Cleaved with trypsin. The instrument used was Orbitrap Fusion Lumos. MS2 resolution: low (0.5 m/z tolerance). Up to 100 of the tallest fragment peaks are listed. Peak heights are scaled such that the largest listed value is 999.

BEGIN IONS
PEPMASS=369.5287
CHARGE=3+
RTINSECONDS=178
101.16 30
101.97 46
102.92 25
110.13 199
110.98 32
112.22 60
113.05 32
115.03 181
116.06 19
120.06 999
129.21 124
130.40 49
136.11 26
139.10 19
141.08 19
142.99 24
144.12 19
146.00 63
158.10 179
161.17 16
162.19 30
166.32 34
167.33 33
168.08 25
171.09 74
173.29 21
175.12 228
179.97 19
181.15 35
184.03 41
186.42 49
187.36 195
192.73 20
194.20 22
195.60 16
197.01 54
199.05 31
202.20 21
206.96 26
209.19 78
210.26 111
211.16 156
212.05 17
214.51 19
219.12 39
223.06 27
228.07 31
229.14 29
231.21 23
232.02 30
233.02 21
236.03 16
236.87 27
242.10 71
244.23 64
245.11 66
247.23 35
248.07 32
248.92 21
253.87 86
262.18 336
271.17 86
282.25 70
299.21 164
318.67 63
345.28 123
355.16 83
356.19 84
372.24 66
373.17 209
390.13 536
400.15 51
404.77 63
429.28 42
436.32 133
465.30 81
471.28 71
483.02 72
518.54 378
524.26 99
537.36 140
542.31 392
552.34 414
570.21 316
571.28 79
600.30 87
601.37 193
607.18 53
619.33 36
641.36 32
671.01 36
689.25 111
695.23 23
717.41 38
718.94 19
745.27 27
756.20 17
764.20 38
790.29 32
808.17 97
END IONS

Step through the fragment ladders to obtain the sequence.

Precursor record: m/z 369.5287 | charge 3+ | neutral mass 1105.564 Da.

Reading the y ions from the C-terminus, with water plus a proton (19.018) as the start:
y1 175.12: +156.10 = R
y2 262.18: +87.06 = S
y3 390.13: +127.95 = K/Q
y4 537.36: +147.23 = F
From the final y ion to the full peptide (MH+): 569.21 = a stretch of undetermined residues

With a proton (1.007) as the starting point, the b ladder from the N-terminus reads:
b2 142.99: +141.98 = a gap consistent with A + A
b3 299.21: +156.22 = R
b? 570.21: +271.00 = possibly D + R
b? 717.41: +147.20 = F
Last b ion to MH+ minus water: 371.15 = a stretch of undetermined residues

Putting the steps together: <141.98>R<271.00>F(K/Q)SR. This is not a full sequence.

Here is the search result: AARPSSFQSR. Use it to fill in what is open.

Gap 141.98 -> AA (142.074)
Gap 271.00 -> PSS (271.117)
The whole peptide comes to 1105.563 Da, against 1105.564 measured.

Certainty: 0.99
Ions assigned: y1 (175.12) | y2 (262.18) | y3 (390.13) | y4 (537.36) | y6++ (356.19) | y9++ (518.54) | b2 (142.99) | b3 (299.21) | b6 (570.21) | b7 (717.41) | y1-NH3 (158.10) | y3-NH3 (373.17) | b5-H2O (465.30) | a2 (115.03) | a3 (271.17) | immonium F (120.06) | b6 isotope (571.28)